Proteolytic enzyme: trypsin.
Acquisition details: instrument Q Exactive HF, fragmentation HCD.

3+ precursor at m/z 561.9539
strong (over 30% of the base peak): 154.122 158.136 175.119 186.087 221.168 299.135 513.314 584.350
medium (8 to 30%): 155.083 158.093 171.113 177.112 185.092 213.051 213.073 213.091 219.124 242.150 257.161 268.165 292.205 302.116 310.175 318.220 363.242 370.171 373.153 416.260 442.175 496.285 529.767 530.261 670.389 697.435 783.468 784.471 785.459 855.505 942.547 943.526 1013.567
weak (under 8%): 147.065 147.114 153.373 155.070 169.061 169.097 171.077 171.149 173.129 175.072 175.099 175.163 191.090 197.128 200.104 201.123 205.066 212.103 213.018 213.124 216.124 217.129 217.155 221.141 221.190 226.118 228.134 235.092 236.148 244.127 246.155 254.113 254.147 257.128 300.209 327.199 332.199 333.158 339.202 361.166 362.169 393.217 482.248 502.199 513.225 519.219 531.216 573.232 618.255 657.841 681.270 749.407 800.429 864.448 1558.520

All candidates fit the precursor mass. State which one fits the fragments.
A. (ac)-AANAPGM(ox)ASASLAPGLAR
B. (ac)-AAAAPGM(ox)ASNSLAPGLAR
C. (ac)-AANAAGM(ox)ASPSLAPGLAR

Answer: A

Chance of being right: 0.98
Explained peaks: 175.119 y1+ | 246.155 y2+ | 416.260 y4+ | 513.314 y5+ | 257.161 y5++ | 584.350 y6+ | 697.435 y7+ | 784.471 y8+ | 855.505 y9+ | 942.547 y10+ | 1013.567 y11+ | 657.841 y14++ | 185.092 b2+ | 299.135 b3+ | 370.171 b4+ | 158.093 y1-NH3+ | 496.285 y5-NH3+ | 226.118 internal APG | 242.150 internal GLA | 268.165 internal PGL | 302.116 internal PGM(ox) | 339.202 internal LAPG | 373.153 internal APGM(ox)